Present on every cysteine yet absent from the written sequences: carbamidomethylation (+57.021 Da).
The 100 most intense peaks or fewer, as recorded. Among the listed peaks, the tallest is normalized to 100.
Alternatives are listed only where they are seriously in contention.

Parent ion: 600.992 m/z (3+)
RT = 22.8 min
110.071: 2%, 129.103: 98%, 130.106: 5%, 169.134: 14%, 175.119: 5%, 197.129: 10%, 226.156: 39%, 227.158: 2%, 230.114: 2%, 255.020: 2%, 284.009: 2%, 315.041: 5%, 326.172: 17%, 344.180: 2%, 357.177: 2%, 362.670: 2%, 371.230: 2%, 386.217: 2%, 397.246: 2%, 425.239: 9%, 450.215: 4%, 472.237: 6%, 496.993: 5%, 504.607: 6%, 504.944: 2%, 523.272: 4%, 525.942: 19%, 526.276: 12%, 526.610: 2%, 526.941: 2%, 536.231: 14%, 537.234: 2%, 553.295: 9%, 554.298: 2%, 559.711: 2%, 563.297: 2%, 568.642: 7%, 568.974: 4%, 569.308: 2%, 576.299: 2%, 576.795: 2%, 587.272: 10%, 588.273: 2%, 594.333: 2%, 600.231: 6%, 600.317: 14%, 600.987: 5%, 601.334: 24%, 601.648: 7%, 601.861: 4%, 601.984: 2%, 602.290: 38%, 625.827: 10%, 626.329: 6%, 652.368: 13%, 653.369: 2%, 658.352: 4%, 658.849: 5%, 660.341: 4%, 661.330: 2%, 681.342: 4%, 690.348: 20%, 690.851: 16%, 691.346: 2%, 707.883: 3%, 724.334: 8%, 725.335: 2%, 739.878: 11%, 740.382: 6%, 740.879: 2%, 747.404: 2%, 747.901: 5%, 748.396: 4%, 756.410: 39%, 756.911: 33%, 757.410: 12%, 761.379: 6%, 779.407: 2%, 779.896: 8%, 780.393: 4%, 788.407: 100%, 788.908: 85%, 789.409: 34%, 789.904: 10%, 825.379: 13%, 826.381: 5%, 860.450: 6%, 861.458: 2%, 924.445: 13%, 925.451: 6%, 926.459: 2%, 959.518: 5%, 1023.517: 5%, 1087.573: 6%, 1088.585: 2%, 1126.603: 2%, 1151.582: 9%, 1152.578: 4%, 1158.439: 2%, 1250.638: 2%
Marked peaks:
  175.119 y1 +R
  450.215 y3 +M(+15.99)Q
  587.272 y4 +H
  724.334 y5 +H
  362.670 y5^2
  825.379 y6 +T
  924.445 y7 +V
  1023.517 y8 +V
  1151.582 y9 +Q
  576.299 y9^2
  1250.638 y10 +V
  625.827 y10^2
  690.348 y11^2 +E
  739.878 y12^2 +V
  788.407 y13^2 +P
  525.942 y13^3
  568.642 y14^3 +K
  226.156 b2 +PK
  386.217 y3-CH4SO
  523.272 y4-CH4SO
  761.379 y6-CH4SO
  860.450 y7-CH4SO
  959.518 y8-CH4SO
  1087.573 y9-CH4SO
  658.352 y11-CH4SO^2
  681.342 y11-H2O^2
  707.883 y12-CH4SO^2
  756.410 y13-CH4SO^2
  779.407 y13-H2O^2
  779.896 y13-NH3^2
  600.987 precursor^3
  169.134 int PV-CO
  197.129 int PV
  326.172 int PVE
  357.177 int EVQ
  425.239 int PVEV
  553.295 int PVEVQ
  652.368 int PVEVQV
  110.071 imm. H
  227.158 b2 iso1
  526.276 y13^3 iso1
  526.610 y13^3 iso2
  526.941 y13^3 iso3
  554.298 int PVEVQ iso1
  568.974 y14^3 iso1
  569.308 y14^3 iso2
  588.273 y4 iso1
  626.329 y10^2 iso1
  653.369 int PVEVQV iso1
  658.849 y11-CH4SO^2 iso1
  690.851 y11^2 iso1
  725.335 y5 iso1
  740.382 y12^2 iso1
  740.879 y12^2 iso2
  756.911 y13-CH4SO^2 iso1
  757.410 y13-CH4SO^2 iso2
  780.393 y13-NH3^2 iso1
  788.908 y13^2 iso1
  789.409 y13^2 iso2
  789.904 y13^2 iso3
  826.381 y6 iso1
  861.458 y7-CH4SO iso1
  925.451 y7 iso1
  926.459 y7 iso2
  1088.585 y9-CH4SO iso1
  1152.578 y9 iso1
Possible identities:
  PKPVEVQVVTHHM(+15.99)QR (99%)
Molecular formula: C78H129N25O22S
Theoretical neutral mass: 1799.9465 Da
From protein: Actin-related protein 3B (ACTR3B, Q9P1U1)
Protein positions: 360-374
Measured neutral mass: 1799.954 Da

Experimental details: The sample was taken from Homo sapiens. Cleavage enzyme: trypsin. Fragmented using HCD.